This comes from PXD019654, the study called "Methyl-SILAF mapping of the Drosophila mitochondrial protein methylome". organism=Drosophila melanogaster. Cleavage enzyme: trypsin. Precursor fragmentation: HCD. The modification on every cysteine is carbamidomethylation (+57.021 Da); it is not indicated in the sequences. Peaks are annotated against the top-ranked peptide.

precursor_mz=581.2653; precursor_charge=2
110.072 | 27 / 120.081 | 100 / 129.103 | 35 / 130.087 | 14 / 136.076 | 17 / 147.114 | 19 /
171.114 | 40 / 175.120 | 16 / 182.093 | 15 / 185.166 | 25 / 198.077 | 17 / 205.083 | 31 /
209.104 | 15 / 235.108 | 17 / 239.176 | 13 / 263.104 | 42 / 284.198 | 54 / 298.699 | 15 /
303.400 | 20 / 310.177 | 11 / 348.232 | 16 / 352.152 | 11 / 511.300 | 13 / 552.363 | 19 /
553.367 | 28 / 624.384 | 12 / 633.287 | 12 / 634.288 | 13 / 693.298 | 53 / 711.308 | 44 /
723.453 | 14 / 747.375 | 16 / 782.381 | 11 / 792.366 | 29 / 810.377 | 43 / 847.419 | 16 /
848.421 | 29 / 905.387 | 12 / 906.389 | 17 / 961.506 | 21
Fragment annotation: imm F at 120.081; b8-18 at 693.298; b8 at 711.308; b9 at 810.377; y2 at 205.083; b9-18 at 792.366; imm H at 110.072; b2 at 209.104; y3 at 352.152; a9 at 782.381
Best match: HATGEGGTVFDA, probability 0.85
Modifications: none; Elemental formula: C49H72N14O19; Monoisotopic mass: 1160.5098 Da; Error: +5.4 ppm; Intensity explained: 37%; Cleavages seen: 4 of 11; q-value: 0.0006; Measured neutral mass: 1160.516 Da; Order taken from the database: H1-A2, T3-T8, D11-A12